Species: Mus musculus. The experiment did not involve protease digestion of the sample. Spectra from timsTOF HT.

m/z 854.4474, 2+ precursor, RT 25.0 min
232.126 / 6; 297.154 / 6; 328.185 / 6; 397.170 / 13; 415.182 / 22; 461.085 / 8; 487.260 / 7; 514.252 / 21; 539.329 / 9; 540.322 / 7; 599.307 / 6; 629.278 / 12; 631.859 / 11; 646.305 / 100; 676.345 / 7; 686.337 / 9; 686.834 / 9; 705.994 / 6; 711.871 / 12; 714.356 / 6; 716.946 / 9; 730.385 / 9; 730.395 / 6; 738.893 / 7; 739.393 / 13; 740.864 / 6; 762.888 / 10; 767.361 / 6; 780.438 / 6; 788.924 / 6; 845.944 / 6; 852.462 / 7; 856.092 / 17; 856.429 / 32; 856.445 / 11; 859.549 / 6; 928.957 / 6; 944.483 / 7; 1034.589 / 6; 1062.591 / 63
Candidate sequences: {"LATPRPTDPIPTSEVN": "highly likely"}
Calculated mass: 1706.8839 Da; Precursor mass error: -2.1 ppm; Bond coverage: 5 of 15; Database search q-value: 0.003; Protein: Golgi-specific brefeldin A-resistance guanine nucleotide exchange factor 1 (Gbf1, Q6DFZ1); Location: 1846-1861; Organism: Mus musculus; Measured neutral mass: 1706.880 Da; Residues the ladder does not order: L1-T3, P4-R5, P6-D8, P9-I10, P11-E14, V15-N16
Peaks accounted for: y2 at 232.13, y6 at 646.31, y8 at 856.45, y13 2+ at 711.87, b5 at 539.33, b8 at 852.46, b10 at 1062.59, b14 2+ at 738.89, y6-NH3 at 629.28, b14-NH3 2+ at 730.39, parent-NH3 2+ at 845.94, internal PTSE at 415.18, internal PTSEV at 514.25